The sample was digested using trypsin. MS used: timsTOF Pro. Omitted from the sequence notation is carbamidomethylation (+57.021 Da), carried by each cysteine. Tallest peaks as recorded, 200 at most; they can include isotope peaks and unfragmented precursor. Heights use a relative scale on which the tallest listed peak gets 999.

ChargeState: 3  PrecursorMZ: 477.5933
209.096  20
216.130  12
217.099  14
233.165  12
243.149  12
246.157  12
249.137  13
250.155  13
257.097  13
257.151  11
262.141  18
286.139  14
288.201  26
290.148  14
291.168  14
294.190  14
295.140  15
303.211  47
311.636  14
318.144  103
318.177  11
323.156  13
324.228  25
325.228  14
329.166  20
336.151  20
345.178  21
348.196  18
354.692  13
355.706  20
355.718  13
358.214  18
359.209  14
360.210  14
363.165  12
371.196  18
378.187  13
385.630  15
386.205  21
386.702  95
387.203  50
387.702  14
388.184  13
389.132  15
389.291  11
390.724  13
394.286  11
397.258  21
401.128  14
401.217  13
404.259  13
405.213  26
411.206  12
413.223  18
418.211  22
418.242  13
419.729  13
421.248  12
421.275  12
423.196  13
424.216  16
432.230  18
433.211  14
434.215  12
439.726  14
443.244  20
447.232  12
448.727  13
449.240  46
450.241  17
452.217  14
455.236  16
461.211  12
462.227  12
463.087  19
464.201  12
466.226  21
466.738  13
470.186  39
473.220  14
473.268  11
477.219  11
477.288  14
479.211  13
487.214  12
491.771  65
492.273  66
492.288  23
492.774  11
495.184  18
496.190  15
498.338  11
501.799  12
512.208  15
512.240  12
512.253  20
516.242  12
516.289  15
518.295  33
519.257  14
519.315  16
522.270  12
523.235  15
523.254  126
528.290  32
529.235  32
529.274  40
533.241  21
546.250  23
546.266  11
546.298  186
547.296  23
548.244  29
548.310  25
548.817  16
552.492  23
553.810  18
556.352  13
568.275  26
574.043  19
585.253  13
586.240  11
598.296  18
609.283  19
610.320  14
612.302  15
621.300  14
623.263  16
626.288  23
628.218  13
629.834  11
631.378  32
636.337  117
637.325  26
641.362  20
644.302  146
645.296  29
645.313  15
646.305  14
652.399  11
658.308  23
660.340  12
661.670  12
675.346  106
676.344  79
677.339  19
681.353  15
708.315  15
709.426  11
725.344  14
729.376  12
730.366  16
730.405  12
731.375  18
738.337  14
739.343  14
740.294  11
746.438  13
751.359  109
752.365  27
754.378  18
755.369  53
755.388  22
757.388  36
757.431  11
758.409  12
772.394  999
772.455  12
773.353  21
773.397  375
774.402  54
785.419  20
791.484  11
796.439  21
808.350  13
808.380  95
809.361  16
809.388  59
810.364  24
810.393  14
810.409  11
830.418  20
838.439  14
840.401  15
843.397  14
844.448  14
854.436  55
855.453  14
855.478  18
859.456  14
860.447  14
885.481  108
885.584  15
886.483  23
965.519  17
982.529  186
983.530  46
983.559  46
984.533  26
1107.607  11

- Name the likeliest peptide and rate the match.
  TSFLPLPEQDRK (almost certain)

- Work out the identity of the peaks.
  303.211	y2
318.144	b3-H2O
324.228	internal LPL
329.166	y5-H2O++
336.151	b3
358.214	internal FLP
378.187	y6-NH3++
386.702	y6++
387.203	y6++ iso1
387.702	y6++ iso2
401.217	y3-NH3
418.242	y3
421.248	a4
443.244	y7++
449.240	b4
450.241	b4 iso1
470.186	internal PEQD
491.771	y8++
492.273	y8++ iso1
492.774	y8++ iso2
518.295	a5
528.290	b5-H2O
529.235	internal EQDR
529.274	y4-NH3
546.298	b5
548.310	y9++
548.817	y9++ iso1
626.288	internal PEQDR
641.362	b6-H2O
658.308	y5-NH3
675.346	y5
676.344	y5 iso1
754.378	y6-H2O
755.369	y6-NH3
772.394	y6
773.397	y6 iso1
774.402	y6 iso2
885.481	b8
886.483	b8 iso1
965.519	y8-NH3
982.529	y8
983.530	y8 iso1
984.533	y8 iso2
Another precursor seems to contribute: FGDLGGFDK (2+), giving y2 262.141, b4 433.211, y5 523.254, y6 636.337, y7 751.359, y8 808.380